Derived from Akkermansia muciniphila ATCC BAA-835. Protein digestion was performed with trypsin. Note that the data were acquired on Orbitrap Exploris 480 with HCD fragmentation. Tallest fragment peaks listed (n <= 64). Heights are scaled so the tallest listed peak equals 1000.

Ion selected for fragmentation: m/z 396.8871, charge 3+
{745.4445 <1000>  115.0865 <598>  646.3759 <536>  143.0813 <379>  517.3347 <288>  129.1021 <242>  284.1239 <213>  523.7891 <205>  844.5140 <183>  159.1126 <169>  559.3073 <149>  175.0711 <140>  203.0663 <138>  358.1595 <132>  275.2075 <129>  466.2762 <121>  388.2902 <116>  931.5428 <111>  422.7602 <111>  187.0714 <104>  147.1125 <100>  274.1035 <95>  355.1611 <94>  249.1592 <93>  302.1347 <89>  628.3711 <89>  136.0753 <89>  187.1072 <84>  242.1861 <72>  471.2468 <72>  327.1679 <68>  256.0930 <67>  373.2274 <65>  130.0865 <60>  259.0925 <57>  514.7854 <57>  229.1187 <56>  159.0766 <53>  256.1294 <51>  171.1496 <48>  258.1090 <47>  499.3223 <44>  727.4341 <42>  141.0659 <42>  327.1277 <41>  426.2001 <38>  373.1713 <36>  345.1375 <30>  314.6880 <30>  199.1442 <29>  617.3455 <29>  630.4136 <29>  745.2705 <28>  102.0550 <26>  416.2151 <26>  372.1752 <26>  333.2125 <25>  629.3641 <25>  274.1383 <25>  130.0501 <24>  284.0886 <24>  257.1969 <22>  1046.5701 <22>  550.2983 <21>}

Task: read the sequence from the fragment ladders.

With m/z 396.8871 and charge 3+, the precursor has a neutral mass of 1187.639 Da.

Take water plus a proton (19.018) as the start and read the y series from the C-terminus:
y1 147.1125: +128.0947 = K
y2 275.2075: +128.0950 = K
y3 388.2902: +113.0827 = L/I
y4 517.3347: +129.0445 = E
y5 646.3759: +129.0412 = E
y6 745.4445: +99.0686 = V
y7 844.5140: +99.0695 = V
y8 931.5428: +87.0288 = S
y9 1046.5701: +115.0273 = D
From the final y ion to the whole peptide (MH+): 142.08 = a gap consistent with A + A

The b ladder begins at 1.007 (a proton) and is read from the N-terminus:
b2 143.0813: +142.0740 = a gap consistent with A + A
b3 258.1090: +115.0277 = D
b4 345.1375: +87.0285 = S

Sequence with mass gaps: [gap 142.0740]DSVVEELKK. Leu and Ile weigh the same, so both are written L.

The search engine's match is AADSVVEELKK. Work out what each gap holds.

142.0740 = AA (calculated 142.074)
Whole peptide: calculated 1187.640 Da, measured 1187.639.

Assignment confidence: confident, 99%
Annotation:
102.0550 → Imm-E
115.0865 → a2+
129.1021 → y1-H2O+
130.0865 → y1-NH3+
143.0813 → b2+
147.1125 → y1+
159.0766 → int. AD-CO
159.1126 → int. SV-CO
171.1496 → int. VV-CO
175.0711 → int. DS-CO
187.0714 → int. AD
187.1072 → int. SV
199.1442 → int. VV
203.0663 → int. DS
229.1187 → int. VE
242.1861 → int. LK
256.0930 → int. ADS-H2O
257.1969 → y2-H2O+
258.1090 → b3+
259.0925 → int. EE
274.1035 → int. ADS
275.2075 → y2+
284.1239 → int. DSV-H2O
302.1347 → int. DSV
314.6880 → y5-H2O++
327.1277 → b4-H2O+
345.1375 → b4+
358.1595 → int. VEE
372.1752 → int. EEL
373.1713 → int. ADSV
373.2274 → y6++
388.2902 → y3+
422.7602 → y7++
426.2001 → b5-H2O+
466.2762 → y8++
471.2468 → int. VEEL
499.3223 → y4-H2O+
514.7854 → y9-H2O++
517.3347 → y4+
523.7891 → y9++
550.2983 → y10-H2O++
559.3073 → y10++
628.3711 → y5-H2O+
646.3759 → y5+
727.4341 → y6-H2O+
745.4445 → y6+
844.5140 → y7+
931.5428 → y8+
1046.5701 → y9+